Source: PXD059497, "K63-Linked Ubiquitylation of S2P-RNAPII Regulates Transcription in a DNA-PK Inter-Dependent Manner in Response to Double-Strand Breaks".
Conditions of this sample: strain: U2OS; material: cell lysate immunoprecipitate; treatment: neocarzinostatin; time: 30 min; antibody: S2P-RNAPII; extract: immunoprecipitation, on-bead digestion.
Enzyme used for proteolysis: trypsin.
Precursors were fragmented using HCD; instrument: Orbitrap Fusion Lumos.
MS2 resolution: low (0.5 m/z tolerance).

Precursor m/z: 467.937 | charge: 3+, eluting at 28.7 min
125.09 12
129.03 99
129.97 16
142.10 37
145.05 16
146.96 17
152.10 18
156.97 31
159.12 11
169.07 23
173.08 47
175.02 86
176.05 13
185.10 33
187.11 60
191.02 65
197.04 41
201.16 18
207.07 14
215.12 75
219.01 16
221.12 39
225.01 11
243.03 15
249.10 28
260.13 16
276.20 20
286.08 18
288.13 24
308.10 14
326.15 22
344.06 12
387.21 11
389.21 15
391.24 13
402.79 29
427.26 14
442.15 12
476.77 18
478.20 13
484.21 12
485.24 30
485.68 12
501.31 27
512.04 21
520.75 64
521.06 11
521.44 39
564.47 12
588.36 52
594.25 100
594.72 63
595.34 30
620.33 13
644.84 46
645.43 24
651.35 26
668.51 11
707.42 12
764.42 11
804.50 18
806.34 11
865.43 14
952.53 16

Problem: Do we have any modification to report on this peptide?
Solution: The answer is no.

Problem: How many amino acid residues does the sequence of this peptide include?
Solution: Number of residues: 12.

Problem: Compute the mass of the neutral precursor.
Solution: 1400.789 Da; that is (m/z − 1.00728) times 3.

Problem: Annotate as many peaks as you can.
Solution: 175.02 y1 +R, 668.51 y5, 391.24 y6++ +L, 442.15 y7++ +T, 485.24 y8++ +S, 520.75 y9++ +A, 594.25 y10++ +F, 644.84 y11++ +T, 215.12 b2 +LT, 427.26 y3-NH3, 651.35 y5-NH3, 197.04 b2-H2O, 187.11 a2

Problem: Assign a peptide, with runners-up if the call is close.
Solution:
* LTFASTLSHLRR | 0.99